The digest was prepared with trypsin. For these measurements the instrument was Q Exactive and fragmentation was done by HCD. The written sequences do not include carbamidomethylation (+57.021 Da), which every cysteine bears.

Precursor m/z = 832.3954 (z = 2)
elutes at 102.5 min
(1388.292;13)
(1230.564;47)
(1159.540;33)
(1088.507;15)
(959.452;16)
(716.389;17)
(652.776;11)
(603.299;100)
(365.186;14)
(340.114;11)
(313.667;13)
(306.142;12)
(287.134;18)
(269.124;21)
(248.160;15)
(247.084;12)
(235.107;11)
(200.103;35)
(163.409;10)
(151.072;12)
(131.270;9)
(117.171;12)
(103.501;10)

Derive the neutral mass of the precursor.
Using (m/z − 1.00728) × 2, the mass is 1662.776 Da.

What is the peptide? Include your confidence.
AQSFAAENELPEETK
Confidence in the match: 99%

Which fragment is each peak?
248.160 y2+ | 603.299 y5+ | 716.389 y6+ | 959.452 y8+ | 1088.507 y9+ | 1159.540 y10+ | 1230.564 y11+ | 200.103 b2+ | 287.134 b3+ | 269.124 b3-H2O+ | 235.107 int(SF) | 306.142 int(SFA)